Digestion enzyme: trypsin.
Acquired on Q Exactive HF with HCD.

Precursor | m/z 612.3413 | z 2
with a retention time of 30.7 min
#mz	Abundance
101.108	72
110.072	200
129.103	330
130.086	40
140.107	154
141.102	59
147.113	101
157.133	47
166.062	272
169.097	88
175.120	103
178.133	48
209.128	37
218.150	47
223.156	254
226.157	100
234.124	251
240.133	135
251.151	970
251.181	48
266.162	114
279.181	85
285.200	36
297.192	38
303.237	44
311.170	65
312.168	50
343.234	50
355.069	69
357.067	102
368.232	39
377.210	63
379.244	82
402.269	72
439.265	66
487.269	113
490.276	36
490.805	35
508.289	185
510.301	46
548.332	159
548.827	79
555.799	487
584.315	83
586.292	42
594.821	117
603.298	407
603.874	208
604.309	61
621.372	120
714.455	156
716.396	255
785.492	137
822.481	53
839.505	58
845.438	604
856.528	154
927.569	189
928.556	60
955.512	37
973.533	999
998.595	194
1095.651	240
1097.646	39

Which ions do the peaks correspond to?
y1 (175.12); y6 (716.40); y7 (845.44); y8 (973.53); y8++ (487.27); y9++ (555.80); b2 (251.15); b3 (379.24); b4 (508.29); b5 (621.37); b4-H2O (490.28); a2 (223.16); internal HK (266.16); Imm-K (101.11); Imm-H (110.07)

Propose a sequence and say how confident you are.
LHKEIPETTR (prob. 0.99)

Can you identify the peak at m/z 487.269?
The peak at m/z 487.269 is assigned to y8++, which represents the last 8 residues (KEIPETTR), charge 2+.

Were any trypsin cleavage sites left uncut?
The enzyme failed to cut after K3, giving a count of 1.

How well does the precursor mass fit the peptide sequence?
The calculated m/z comes out at 612.3408, for an error of +0.9 ppm.

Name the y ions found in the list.
y1, y6, y7, y8 and y9.